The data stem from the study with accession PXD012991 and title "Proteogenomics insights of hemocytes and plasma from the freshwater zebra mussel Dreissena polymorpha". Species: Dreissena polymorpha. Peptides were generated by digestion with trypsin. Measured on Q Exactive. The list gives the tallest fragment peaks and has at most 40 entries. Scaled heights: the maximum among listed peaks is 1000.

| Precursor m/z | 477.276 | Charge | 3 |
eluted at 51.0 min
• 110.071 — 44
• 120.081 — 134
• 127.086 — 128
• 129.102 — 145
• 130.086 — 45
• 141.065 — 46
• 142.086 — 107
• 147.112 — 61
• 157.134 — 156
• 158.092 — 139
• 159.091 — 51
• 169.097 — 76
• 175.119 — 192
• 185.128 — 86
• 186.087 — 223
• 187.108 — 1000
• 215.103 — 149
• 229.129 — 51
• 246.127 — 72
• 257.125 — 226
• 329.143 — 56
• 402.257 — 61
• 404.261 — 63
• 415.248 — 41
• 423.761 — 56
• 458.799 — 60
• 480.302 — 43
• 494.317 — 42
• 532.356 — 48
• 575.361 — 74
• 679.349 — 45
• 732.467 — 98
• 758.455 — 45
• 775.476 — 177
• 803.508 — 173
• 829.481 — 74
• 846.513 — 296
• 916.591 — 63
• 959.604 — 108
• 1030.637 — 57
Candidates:
  DVNAAIASIK[Carbamyl]TKR (85%)
PTMs: carbamylation on K10
Molecular formula: C60H108N20O20
Theoretical neutral mass: 1428.8049 Da
Explained intensity: 68%
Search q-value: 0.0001
Protein match: Tubulin alpha chain (DPMN_058801, A0A9D4C2S2)
Position in protein: 327-339
Neutral mass: 1428.806 Da
Residues whose order the peaks leave open: D1-V2, S8-I9, T11-K12
Labelled peaks: 157.13 internal AI-CO, 158.09 y1-NH3, 175.12 y1, 185.13 internal AI, 186.09 internal NA, 187.11 a2, 215.10 b2, 257.13 internal NAA, 329.14 b3, 404.26 y3, 415.25 y7-NH3++, 423.76 y7++, 480.30 y8++, 575.36 y4, 758.46 y6-NH3, 775.48 y6, 829.48 y7-NH3, 846.51 y7, 959.60 y8, 1030.64 y9